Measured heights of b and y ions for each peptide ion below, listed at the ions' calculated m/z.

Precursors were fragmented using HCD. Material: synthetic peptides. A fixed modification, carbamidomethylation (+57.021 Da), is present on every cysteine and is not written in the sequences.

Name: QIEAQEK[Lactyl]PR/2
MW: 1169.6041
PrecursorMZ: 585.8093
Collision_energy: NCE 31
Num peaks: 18
175.119 10 y1
242.150 19 b2
272.172 73 y2
365.198 2 y5^2+
371.193 7 b3
400.717 2 y6^2+
442.230 5 b4
465.238 1 y7^2+
472.288 34 y3
521.780 1 y8^2+
601.330 45 y4
699.331 2 b6
729.389 45 y5
800.426 50 y6
899.447 1 b7
929.469 100 y7
996.500 1 b8
1042.553 4 y8

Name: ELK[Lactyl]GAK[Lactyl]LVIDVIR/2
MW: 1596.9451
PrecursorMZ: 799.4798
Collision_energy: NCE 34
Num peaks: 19
175.119 18 y1
243.134 3 b2
288.203 5 y2
387.271 19 y3
414.271 1 y7^2+
443.250 14 b3
500.271 1 b4
502.298 16 y4
571.309 3 b5
615.382 21 y5
678.417 4 y11^2+
714.451 33 y6
771.425 2 b6
827.535 40 y7
884.509 1 b7
1027.651 38 y8
1098.688 18 y9
1155.710 100 y10
1355.826 13 y11

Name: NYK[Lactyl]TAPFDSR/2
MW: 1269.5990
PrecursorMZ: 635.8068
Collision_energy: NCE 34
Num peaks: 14
175.119 16 y1
262.151 70 y2
278.114 8 b2
311.153 2 y5^2+
377.178 3 y3
478.230 29 b3
497.254 2 y8^2+
524.246 2 y4
579.277 2 b4
621.299 61 y5
650.314 1 b5
692.336 39 y6
793.384 100 y7
993.500 54 y8

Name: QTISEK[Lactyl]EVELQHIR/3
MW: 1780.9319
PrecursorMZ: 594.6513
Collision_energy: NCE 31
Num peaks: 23
175.119 100 y1
213.135 7 y3^2+
230.114 16 b2
288.203 15 y2
333.706 1 y5^2+
425.262 15 y3
447.761 2 y7^2+
512.283 9 y8^2+
553.320 24 y4
612.341 28 y9^2+
666.405 32 y5
676.862 7 y10^2+
679.346 8 b11^2+
720.378 29 y11^2+
776.920 13 y12^2+
795.447 33 y6
827.444 3 y13^2+
888.431 1 b7
894.516 21 y7
987.499 10 b8
1023.558 18 y8
1223.674 1 y9
1357.685 1 b11